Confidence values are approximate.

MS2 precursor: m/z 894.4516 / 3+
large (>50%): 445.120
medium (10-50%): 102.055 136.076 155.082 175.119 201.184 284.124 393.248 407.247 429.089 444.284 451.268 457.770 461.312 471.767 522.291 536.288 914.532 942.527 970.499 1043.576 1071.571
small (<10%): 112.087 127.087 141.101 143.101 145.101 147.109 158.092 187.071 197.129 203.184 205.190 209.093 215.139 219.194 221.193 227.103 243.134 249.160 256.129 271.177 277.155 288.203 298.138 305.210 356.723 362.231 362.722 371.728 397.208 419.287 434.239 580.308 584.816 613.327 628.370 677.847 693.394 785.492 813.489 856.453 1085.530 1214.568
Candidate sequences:
* (itraq8)-RPSPAEEPGELEDNYLEYLR, probability 99%
Elemental formula: C111[13C]7H181N30[15N]O40 | Theoretical neutral mass: 2680.3287 Da | Precursor mass error: +1.6 ppm | Intensity explained: 65% | Backbone bonds with an ion: 17 of 19 | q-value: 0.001 | Neutral mass: 2680.333 Da | Order not fixed by the main ion series: P2-P4
Peak assignments: 102.055 immonium E, 112.087 immonium R-NH3, 127.087 internal PG-CO, 136.076 immonium Y, 155.082 internal PG, 158.092 y1-NH3, 175.119 y1, 187.071 internal GE, 209.093 internal EP-H2O, 215.139 internal EL-CO, 227.103 internal EP, 243.134 internal EL, 249.160 internal YL-CO, 256.129 internal SPA, 271.177 y2-NH3, 277.155 internal YL, 284.124 internal EPG, 288.203 y2, 298.138 internal PAE, 305.210 cleaved tag, 362.722 b4-H2O(2+), 371.728 b4(2+), 397.208 internal PGEL, 407.247 b5(2+), 434.239 y3-NH3, 451.268 y3, 461.312 b1, 471.767 b6(2+), 536.288 b7(2+), 580.308 y4, 584.816 b8(2+), 613.327 b9(2+), 628.370 b3-NH3, 677.847 b10(2+), 693.394 y5, 785.492 a5, 813.489 b5, 856.453 y6, 914.532 a6, 942.527 b6, 970.499 y7, 1043.576 a7, 1071.571 b7, 1085.530 y8, 1214.568 y9

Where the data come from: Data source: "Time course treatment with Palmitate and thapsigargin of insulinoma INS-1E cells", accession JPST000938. Sample origin: Rattus rattus. Experimental condition: material: INS-1E insulinoma cells; strain: INS-1E. Protease: trypsin. The measurements used LTQ Orbitrap Velos as the mass spectrometer and HCD for fragmentation.